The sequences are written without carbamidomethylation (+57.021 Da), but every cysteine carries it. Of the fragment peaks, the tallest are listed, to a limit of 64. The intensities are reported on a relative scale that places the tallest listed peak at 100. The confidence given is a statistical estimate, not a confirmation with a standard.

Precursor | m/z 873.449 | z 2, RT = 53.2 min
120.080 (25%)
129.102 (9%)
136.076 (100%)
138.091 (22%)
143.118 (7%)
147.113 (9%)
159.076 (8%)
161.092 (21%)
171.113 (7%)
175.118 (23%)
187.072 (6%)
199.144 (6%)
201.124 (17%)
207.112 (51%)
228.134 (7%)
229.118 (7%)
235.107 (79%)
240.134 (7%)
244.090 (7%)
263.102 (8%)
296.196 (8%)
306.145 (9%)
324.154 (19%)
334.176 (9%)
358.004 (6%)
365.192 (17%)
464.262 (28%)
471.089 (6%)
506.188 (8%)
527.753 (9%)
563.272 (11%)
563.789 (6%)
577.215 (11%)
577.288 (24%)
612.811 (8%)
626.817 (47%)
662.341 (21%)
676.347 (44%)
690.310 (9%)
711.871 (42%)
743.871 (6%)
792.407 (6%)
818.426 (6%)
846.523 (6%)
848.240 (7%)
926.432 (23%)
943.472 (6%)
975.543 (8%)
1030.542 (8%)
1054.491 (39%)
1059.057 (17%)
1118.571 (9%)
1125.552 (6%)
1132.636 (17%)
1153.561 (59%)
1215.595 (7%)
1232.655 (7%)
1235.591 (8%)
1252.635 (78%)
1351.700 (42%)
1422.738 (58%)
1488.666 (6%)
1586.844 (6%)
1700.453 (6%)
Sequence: DFNEALVHQVVVAYAA, 99%
Modified residues: none
Elemental formula: C80H120N20O24
Matched intensity: 69%
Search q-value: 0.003
Cleavage: one end was not made by the enzyme
Order taken from the database: D1-F2, N3-E4, A5-L6, V7-H8
Peaks accounted for: 161.092 = y2+; 324.154 = y3+; 263.102 = b2+; 506.188 = b4+; 690.310 = b6+; 926.432 = b8+; 1054.491 = b9+; 527.753 = b9++; 1153.561 = b10+; 577.288 = b10++; 1252.635 = b11+; 626.817 = b11++; 1351.700 = b12+; 676.347 = b12++; 1422.738 = b13+; 711.871 = b13++; 306.145 = y3-H2O+; 1235.591 = b11-NH3+; 235.107 = a2+; 143.118 = internal-VA-CO; 171.113 = internal-VA; 199.144 = internal-VV; 228.134 = internal-QV; 244.090 = internal-NE; 334.176 = internal-VAY; 365.192 = internal-VHQ; 464.262 = internal-VHQV; 120.080 = immonium F; 136.076 = immonium Y

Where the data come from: Proteins were digested with trypsin. MS/MS fragmentation: HCD.